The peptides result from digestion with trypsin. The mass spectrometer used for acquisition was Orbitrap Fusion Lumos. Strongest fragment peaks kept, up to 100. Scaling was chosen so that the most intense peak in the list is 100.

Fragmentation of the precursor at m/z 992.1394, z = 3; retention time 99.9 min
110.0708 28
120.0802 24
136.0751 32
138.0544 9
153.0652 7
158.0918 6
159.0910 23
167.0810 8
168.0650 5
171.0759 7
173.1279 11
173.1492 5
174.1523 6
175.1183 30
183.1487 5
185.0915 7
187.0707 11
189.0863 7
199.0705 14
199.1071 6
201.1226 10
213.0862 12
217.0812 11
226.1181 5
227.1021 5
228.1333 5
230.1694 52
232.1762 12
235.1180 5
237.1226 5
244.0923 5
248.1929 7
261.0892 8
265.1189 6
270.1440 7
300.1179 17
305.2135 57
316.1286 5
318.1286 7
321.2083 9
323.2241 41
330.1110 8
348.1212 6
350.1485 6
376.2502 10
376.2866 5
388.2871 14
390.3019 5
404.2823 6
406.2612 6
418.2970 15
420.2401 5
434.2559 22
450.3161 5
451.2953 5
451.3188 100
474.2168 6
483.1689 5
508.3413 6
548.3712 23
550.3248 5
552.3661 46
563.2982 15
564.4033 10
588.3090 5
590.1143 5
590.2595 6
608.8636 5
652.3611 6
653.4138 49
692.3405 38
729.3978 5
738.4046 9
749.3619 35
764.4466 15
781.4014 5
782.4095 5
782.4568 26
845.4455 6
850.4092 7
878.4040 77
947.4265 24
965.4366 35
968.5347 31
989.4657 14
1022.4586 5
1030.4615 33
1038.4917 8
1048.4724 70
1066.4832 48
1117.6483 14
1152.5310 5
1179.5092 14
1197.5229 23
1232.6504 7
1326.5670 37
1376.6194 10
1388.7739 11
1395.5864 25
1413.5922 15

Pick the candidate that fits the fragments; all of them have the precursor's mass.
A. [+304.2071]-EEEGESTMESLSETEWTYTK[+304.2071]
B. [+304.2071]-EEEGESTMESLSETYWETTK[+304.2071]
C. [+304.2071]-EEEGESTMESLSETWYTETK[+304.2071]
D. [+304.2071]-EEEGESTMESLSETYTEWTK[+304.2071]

Selected: B, [+304.2071]-EEEGESTMESLSETYWETTK[+304.2071]. Count the b and y ions that match: 14 for A, 17 for B, 15 for C and 15 for D.

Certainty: 99%
Peak labels: 451.3188 is y1; 552.3661 is y2; 653.4138 is y3; 782.4568 is y4; 968.5347 is y5; 1232.6504 is y7; 781.4014 is y10 2+; 434.2559 is b1; 563.2982 is b2; 692.3405 is b3; 749.3619 is b4; 878.4040 is b5; 965.4366 is b6; 1066.4832 is b7; 1197.5229 is b8; 1326.5670 is b9; 1413.5922 is b10; 764.4466 is y4-H2O; 947.4265 is b6-H2O; 1048.4724 is b7-H2O; 1179.5092 is b8-H2O; 1395.5864 is b10-H2O; 406.2612 is a1; 850.4092 is a5; 1038.4917 is a7; 171.0759 is int ST-H2O; 173.1279 is int SL-CO; 187.0707 is int EG; 189.0863 is int ST; 199.0705 is int ES-H2O; 201.1226 is int SL; 217.0812 is int ES; 237.1226 is int TY-CO; 261.0892 is int ME; 265.1189 is int TY; 300.1179 is int EST-H2O; 316.1286 is int WE; 318.1286 is int EST; 330.1110 is int MES-H2O; 348.1212 is int MES; 350.1485 is int YW; 136.0751 is imm(Y); 159.0910 is imm(W); 305.2135 is tag ion